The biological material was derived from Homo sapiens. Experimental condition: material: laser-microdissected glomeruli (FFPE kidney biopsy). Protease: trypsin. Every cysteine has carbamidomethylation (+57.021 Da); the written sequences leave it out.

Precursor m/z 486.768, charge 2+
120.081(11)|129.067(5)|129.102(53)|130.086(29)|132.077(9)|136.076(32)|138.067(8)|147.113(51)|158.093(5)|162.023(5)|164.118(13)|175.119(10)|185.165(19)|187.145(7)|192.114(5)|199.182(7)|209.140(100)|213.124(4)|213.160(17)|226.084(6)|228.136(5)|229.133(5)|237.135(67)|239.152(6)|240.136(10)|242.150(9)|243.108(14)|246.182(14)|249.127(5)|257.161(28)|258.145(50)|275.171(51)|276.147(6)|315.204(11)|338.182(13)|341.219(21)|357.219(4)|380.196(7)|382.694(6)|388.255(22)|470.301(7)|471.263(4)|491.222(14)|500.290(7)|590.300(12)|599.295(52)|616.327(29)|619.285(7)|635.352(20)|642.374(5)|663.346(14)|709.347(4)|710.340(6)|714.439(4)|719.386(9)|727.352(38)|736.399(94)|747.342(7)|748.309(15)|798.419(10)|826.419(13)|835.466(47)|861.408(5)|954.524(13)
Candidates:
#1 HVTFNQVK, 0.99
Molecular formula: C44H69N13O12
Monoisotopic mass: 971.5189 Da
Explained intensity: 54%
Backbone bonds with an ion: 6 of 7
Measured neutral mass: 971.521 Da
Stretches of unproven order: F4-N5
Ions assigned:
mz,ion
120.081,Imm-F
129.102,y1-H2O
130.086,y1-NH3
147.113,y1
209.140,a2
228.136,internal-QV
237.135,b2
243.108,internal-NQ
246.182,y2
338.182,b3
491.222,internal-TFNQ
599.295,b5
635.352,y5
709.347,b6-H2O
727.352,b6
736.399,y6
826.419,b7
835.466,y7